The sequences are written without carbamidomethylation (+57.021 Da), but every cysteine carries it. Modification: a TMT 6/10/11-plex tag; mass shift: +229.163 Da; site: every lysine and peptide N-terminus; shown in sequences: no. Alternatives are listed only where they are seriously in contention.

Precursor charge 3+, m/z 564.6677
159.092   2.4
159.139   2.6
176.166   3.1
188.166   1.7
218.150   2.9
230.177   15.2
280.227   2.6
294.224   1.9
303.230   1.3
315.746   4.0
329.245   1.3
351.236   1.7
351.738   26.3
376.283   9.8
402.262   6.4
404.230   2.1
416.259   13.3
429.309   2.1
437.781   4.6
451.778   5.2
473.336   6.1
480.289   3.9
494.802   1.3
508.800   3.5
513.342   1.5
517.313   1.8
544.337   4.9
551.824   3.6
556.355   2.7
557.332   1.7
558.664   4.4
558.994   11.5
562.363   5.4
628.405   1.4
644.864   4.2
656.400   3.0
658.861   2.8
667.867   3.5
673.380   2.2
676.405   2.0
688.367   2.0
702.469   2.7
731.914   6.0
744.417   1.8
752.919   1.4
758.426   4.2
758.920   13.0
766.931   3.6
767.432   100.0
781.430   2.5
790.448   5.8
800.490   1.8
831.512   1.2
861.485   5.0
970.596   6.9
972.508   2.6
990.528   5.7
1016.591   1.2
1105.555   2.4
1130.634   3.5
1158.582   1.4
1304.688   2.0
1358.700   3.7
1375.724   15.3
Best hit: KDEAGGNWK, probability 99%
PTMs: only the fixed ones
Formula: C67[13C]12H125N16[15N]3O21
Calculated monoisotopic mass: 1690.9611 Da
Precursor error: +11.9 ppm
Intensity explained: 32%
Bond coverage: 8 of 8
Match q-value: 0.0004
Measured neutral mass: 1690.981 Da
Cleavage: one end was not made by the enzyme
Order taken from the database: none
Annotated peaks:
159.092,immonium W
294.224,b1++
351.738,b2++
376.283,y1
416.259,b3++
451.778,b4++
480.289,b5++
508.800,b6++
558.664,prec-H2O+++
558.994,prec-NH3+++
562.363,y2
658.861,b8++
676.405,y3
702.469,b2
790.448,y5
831.512,b3
861.485,y6
972.508,y7-H2O
990.528,y7
1016.591,b6
1105.555,y8
1130.634,b7

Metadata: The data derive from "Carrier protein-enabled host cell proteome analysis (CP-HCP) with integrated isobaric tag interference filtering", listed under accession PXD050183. The sample was obtained from Escherichia coli. Experimental condition: strain: DH5-alpha; material: cell lysate digest; medium: LB broth. The peptides result from digestion with trypsin. Setup: Orbitrap Fusion, HCD.